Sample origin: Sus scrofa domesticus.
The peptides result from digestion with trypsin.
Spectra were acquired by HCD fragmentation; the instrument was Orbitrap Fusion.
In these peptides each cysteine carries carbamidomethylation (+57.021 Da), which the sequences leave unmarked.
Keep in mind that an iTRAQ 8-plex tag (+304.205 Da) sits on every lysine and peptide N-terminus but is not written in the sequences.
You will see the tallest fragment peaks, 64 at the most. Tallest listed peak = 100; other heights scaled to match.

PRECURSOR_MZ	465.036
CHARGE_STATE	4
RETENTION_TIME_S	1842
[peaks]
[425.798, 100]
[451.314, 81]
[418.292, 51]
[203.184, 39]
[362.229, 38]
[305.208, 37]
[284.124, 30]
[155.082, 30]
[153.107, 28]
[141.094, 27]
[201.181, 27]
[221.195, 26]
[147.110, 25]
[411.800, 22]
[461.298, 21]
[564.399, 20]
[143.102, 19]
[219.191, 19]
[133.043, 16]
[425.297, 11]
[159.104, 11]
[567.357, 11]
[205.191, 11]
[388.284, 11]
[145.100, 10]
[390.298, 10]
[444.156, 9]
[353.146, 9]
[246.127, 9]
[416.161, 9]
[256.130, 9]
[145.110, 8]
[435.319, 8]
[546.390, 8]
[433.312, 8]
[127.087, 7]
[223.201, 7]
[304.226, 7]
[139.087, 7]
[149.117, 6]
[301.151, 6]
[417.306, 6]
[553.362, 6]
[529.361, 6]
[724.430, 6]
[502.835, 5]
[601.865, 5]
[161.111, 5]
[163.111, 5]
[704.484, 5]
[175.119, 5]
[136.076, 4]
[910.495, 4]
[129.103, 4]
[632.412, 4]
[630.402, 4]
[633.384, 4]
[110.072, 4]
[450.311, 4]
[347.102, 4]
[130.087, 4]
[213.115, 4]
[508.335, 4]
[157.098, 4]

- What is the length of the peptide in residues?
  It contains 8 residues.

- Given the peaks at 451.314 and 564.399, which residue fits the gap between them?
  Observed difference: 113.085. Matching residue: leucine or isoleucine (L/I). Residue mass: 113.084.

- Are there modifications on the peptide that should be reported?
  No reportable modification.

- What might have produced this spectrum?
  {"LKPGECLK": 0.99}

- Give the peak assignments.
  133.043: C(cam) immonium | 284.124: internal-PGE | 305.208: cleaved tag | 347.102: internal-GEC | 390.298: a1 | 418.292: b1 | 425.798: b2++ | 451.314: y1 | 502.835: b4++ | 546.390: y2-H2O | 564.399: y2 | 567.357: b5++ | 724.430: y3 | 910.495: y5

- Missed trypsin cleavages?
  No, none.

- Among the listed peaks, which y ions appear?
  y1, y2, y3 and y5.

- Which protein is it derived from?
  Galectin-1 (LGALS1, Q49I35), residues 12 to 19; the same sequence is also encoded elsewhere (other genes: 4).